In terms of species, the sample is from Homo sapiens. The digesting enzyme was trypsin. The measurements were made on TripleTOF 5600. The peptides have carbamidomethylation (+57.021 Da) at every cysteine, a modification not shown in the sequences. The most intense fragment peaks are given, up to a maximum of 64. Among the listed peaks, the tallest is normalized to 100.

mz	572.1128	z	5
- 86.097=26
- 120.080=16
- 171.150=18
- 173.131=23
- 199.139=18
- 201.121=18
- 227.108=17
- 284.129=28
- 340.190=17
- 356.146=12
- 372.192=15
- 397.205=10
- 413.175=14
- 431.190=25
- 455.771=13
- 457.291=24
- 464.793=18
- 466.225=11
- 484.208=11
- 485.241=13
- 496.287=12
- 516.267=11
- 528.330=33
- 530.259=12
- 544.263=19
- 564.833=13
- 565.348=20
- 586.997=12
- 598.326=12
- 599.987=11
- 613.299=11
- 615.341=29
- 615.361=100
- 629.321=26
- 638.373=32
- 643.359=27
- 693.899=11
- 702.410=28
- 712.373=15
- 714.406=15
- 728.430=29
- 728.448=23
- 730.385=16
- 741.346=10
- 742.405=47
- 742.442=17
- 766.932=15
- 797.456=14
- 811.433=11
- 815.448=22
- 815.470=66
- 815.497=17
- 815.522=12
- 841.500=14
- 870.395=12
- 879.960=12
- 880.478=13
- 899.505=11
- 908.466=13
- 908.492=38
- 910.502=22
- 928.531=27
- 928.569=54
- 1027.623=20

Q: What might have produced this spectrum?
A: VVFGPELVSLGPEEQFTVLSLSAGRPK - 0.99

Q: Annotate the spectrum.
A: y4 (457.29), y5 (528.33), y6 (615.36), y7 (728.45), y8 (815.47), y9 (928.57), y9 2+ (464.79), y10 (1027.62), y11 2+ (564.83), y12 2+ (638.37), y13 2+ (702.41), y14 2+ (766.93), y16 2+ (879.96), y16 3+ (587.00), y17 2+ (908.49), b6 (629.32), b7 (742.41), b8 (841.50), b9 (928.53), y6-NH3 (598.33), y8-H2O (797.46), y9-H2O 2+ (455.77), y13-NH3 2+ (693.90), b9-H2O (910.50), a2 (171.15), int(GPE) (284.13), int(PEL) (340.19), int(PEE) (356.15), int(PEEQ) (484.21), imm(L/I) (86.10), imm(F) (120.08)